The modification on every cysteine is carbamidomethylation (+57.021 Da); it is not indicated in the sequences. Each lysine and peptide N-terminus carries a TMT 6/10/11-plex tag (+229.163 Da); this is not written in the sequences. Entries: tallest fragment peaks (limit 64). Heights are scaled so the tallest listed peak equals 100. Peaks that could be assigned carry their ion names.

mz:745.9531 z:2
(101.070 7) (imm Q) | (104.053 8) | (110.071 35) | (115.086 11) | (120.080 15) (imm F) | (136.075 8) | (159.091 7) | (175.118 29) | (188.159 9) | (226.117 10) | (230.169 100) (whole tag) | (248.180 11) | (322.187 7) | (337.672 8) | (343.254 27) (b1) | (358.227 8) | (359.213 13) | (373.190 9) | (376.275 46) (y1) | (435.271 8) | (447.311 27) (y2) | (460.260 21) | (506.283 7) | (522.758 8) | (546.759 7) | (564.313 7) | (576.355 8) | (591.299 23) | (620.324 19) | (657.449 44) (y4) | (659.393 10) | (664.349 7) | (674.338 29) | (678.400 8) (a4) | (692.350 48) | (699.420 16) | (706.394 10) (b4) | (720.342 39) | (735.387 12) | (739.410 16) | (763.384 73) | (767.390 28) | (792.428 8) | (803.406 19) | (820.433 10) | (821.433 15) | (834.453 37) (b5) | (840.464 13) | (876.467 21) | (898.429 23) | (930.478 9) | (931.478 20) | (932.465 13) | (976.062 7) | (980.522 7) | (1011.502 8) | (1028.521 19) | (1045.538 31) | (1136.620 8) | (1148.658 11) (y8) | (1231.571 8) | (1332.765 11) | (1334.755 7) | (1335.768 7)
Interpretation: LFSEQPLAK
How sure: 95%
Elemental formula: C64[13C]8H117N13[15N]2O18
Calculated mass: 1489.8910 Da
Mass error: +0.4 ppm
Explained intensity: 29%
Backbone bonds with an ion: 5 of 8
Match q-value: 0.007
Protein's organism: Felis catus

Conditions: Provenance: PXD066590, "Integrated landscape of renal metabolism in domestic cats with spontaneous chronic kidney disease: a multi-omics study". The sample material stems from Felis catus. Sample conditions: material: kidney cortex. Proteins were proteolysed with trypsin. The spectra were recorded on Orbitrap Fusion Lumos.